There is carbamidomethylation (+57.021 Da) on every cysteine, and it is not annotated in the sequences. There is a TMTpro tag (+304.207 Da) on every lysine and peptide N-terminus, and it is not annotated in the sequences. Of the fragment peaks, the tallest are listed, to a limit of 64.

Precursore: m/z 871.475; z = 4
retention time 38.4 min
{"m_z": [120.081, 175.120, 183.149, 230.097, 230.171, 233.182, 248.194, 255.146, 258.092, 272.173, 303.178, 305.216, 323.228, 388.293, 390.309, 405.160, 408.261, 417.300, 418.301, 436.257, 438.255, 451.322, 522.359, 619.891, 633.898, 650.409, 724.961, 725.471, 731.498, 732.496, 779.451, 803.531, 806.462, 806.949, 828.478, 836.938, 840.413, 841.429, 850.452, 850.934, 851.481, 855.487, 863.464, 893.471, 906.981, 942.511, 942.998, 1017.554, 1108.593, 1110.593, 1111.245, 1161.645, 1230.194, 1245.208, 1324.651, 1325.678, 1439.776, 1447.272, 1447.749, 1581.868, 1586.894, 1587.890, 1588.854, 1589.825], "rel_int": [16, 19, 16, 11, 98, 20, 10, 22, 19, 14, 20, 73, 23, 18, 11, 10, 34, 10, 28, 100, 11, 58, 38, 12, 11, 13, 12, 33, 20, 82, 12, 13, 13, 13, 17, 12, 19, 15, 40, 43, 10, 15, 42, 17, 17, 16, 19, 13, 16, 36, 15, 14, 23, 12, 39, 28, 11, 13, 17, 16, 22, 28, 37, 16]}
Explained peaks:
y(1) 451.322
y(2) 522.359
y(3) 650.409
y(4) 779.451
b(1) 436.257
b(4) 840.413
a(1) 408.261
Imm-F 120.081
intact tag 305.216
Candidates:
  MPCFPIESKEEEDKAEQAK | 90%
Modifications: only the fixed ones | Calculated monoisotopic mass: 3481.8579 Da | Share of listed intensity explained: 23% | Cleavages seen: 6 of 18 | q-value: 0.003 | Source protein: Microtubule-associated protein 2 (Map2, P20357) | Species: Mus musculus

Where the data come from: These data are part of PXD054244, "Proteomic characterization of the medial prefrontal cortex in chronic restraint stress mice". Organism(s): Mus musculus. Sample conditions: material: medial prefrontal cortex. Digest: trypsin. The instrument used was Orbitrap Fusion Lumos.